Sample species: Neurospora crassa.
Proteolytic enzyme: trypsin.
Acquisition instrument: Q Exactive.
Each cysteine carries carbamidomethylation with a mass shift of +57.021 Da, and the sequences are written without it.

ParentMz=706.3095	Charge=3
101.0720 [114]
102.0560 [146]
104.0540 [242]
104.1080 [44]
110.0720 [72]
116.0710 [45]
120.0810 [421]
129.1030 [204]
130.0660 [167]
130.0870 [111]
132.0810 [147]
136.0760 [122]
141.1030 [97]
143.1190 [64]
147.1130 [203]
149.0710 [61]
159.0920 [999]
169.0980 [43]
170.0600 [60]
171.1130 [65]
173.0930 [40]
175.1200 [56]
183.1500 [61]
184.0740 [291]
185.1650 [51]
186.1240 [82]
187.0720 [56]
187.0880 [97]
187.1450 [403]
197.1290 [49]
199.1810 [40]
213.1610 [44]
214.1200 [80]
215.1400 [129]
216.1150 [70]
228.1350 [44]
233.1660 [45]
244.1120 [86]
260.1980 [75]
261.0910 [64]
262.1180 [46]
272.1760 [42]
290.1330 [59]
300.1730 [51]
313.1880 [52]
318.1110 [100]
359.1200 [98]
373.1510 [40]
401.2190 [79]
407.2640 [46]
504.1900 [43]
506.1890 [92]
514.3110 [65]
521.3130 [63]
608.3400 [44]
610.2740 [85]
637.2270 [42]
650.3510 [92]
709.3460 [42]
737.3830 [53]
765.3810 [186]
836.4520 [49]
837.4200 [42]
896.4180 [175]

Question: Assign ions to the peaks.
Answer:
147.1130,y1
260.1980,y2
407.2640,y3
521.3130,y4
650.3510,y5
765.3810,y6
896.4180,y7
215.1400,b2
401.2190,b3
129.1030,y1-18
130.0870,y1-17
197.1290,b2-18
187.1450,a2
187.0720,int(GE)
261.0910,int(EM)
262.1180,int(NF)
272.1760,int(LW-28)
300.1730,int(LW)
318.1110,int(MGE)
359.1200,int(DEN)
373.1510,int(EGW)
504.1900,int(WMGE)
506.1890,int(DENF)
102.0560,immonium E
104.0540,immonium M
120.0810,immonium F
159.0920,immonium W

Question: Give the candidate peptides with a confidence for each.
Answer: TLWMGEMEGWMDENFIK 99%

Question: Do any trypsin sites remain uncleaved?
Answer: None present.

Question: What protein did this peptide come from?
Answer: mRNA binding post-transcriptional regulator (NCU00768, Q7SFW1), residues 44 to 60.

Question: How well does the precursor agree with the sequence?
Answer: The computed m/z is 706.3107; the error is therefore -1.8 ppm.

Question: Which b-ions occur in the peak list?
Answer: b2 and b3.